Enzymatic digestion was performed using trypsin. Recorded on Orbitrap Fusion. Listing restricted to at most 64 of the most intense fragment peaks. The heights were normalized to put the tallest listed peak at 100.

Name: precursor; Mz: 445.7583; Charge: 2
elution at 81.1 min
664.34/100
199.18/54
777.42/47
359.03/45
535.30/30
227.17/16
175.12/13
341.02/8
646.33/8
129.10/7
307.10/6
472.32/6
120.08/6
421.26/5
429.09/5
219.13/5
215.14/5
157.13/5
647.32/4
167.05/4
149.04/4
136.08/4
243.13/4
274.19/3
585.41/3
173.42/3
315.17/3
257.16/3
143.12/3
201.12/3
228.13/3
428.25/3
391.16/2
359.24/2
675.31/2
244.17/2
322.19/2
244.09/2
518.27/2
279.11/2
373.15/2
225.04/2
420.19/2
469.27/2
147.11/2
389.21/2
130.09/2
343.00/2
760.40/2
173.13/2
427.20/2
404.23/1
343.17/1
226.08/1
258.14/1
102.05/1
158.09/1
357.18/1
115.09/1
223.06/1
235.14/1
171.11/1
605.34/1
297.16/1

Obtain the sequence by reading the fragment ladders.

From precursor m/z 445.7583 and charge 2+, the neutral mass comes to 889.502 Da.

y series, reading in from the C-terminus, initial value water plus a proton (19.018):
y1 175.12: +156.10 = R
y2 274.19: +99.07 = V
y3 421.26: +147.07 = F
y4 535.30: +114.04 = N
y5 664.34: +129.04 = E
y6 777.42: +113.08 = L/I
Remaining mass between the last y ion and MH+: 113.09 = L/I

Peptide match ILENFVR; calc. mass 889.502 Da. The masses do not tell L from I, so that choice is not read from the ladders.

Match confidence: 0.99
Ions assigned: {"664.34": "y5", "199.18": "a2", "777.42": "y6", "535.30": "y4", "227.17": "b2", "175.12": "y1", "646.33": "y5-H2O", "120.08": "immonium F", "421.26": "y3", "215.14": "internal LE-CO", "647.32": "y5-NH3", "243.13": "internal LE", "274.19": "y2", "257.16": "y2-NH3", "391.16": "internal ENF", "244.09": "internal EN", "518.27": "y4-NH3", "373.15": "internal ENF-H2O", "389.21": "y6^2", "760.40": "y6-NH3", "404.23": "y3-NH3", "226.08": "internal EN-H2O", "102.05": "immonium E", "158.09": "y1-NH3", "357.18": "internal LEN"}